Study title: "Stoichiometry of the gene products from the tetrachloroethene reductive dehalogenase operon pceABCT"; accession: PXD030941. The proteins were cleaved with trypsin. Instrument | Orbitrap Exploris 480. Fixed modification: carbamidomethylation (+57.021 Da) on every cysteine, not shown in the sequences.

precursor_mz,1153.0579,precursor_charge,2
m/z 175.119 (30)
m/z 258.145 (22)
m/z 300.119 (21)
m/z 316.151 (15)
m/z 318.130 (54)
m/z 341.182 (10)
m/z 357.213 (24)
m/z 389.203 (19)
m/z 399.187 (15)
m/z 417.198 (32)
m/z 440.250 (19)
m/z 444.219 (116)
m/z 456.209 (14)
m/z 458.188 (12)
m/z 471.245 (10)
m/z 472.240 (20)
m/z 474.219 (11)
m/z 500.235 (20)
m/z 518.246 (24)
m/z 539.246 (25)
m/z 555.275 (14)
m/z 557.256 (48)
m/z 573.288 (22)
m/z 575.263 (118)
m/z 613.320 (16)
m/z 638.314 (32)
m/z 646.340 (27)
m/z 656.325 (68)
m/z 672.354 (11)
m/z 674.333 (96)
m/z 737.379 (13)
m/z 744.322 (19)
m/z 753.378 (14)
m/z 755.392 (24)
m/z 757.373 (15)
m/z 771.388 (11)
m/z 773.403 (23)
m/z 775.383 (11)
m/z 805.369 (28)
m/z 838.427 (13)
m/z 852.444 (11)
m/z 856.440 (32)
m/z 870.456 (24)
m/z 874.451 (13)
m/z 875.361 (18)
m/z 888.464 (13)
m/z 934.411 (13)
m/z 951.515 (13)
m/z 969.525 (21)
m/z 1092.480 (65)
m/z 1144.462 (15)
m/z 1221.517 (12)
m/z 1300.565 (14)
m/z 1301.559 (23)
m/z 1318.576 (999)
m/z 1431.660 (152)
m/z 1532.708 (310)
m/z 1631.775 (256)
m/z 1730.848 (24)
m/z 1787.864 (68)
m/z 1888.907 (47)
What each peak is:
- 1318.576: y(12)+
- 1532.708: y(14)+
- 1631.775: b(16)+
- 1431.660: y(13)+
- 575.263: b(6)+
- 444.219: y(4)+
- 674.333: b(7)+
- 656.325: b(7)-H2O+
- 1787.864: y(17)+
- 1092.480: y(10)+
- 318.130: b(3)+
- 557.256: b(6)-H2O+
- 1888.907: y(18)+
- 417.198: b(4)+
- 856.440: b(9)-H2O+
- 175.119: y(1)+
- 805.369: y(7)+
- 646.340: a(7)+
- 357.213: internal-VTGV
- 1730.848: b(17)+
- 755.392: b(8)-H2O+
- 518.246: b(5)+
- 773.403: b(8)+
- 1301.559: y(12)-NH3+
- 258.145: internal-VTG
- 969.525: b(10)-H2O+
- 300.119: b(3)-H2O+
- 500.235: b(5)-H2O+
- 389.203: a(4)+
- 399.187: b(4)-H2O+
- 316.151: internal-TDV
- 1300.565: y(12)-H2O+
- 874.451: b(9)+
- 934.411: y(8)+
- 1221.517: y(11)+
Match: TTDVTGVVTLPEGTEMVMPGDR
Confidence: confident, 99%
Modified residues: none | Theoretical neutral mass: 2304.0977 Da | Share of listed intensity explained: 88% | Cleavages seen: 16 of 21